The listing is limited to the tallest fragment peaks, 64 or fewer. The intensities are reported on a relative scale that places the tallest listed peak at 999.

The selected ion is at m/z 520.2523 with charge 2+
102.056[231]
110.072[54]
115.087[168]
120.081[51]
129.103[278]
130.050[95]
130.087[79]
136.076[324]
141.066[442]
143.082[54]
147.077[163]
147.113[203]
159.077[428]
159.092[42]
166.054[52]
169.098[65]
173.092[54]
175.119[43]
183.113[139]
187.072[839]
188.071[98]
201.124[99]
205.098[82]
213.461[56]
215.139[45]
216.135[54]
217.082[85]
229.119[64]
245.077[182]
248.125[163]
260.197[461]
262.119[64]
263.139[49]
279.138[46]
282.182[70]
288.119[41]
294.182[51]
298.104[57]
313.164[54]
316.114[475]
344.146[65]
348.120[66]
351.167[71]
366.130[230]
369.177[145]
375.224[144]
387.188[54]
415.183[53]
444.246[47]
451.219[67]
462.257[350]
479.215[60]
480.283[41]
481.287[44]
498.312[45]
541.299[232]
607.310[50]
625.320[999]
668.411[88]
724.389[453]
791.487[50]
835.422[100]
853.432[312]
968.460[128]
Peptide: ADEVYSDLK
How sure: near certain
Alternative assignments: none
Mods: none | Molecular formula: C45H70N10O18 | Precursor error: +3.0 ppm | Matched intensity: 71% | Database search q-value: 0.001 | Residues the ladder does not order: none
Ions assigned: y1 147.113; y2 260.197; y3 375.224; y4 462.257; y5 625.320; y5++ 313.164; y6 724.389; y7 853.432; y8 968.460; b2 187.072; b3 316.114; b4 415.183; y1-H2O 129.103; y1-NH3 130.087; y4-H2O 444.246; y5-H2O 607.310; y7-H2O 835.422; b3-H2O 298.104; a2 159.077; a3 288.119; a4 387.188; int. EV-CO 201.124; int. DE-CO 217.082; int. EV 229.119; int. DE 245.077; int. VY 263.139; int. DEV 344.146; int. YSD-H2O 348.120; int. YSD 366.130; int. EVYS 479.215; immonium E 102.056; immonium Y 136.076

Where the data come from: Organism: Legionella pneumophila. The proteins were cleaved with trypsin. Peptides were fragmented with HCD and the spectra were recorded on Q Exactive.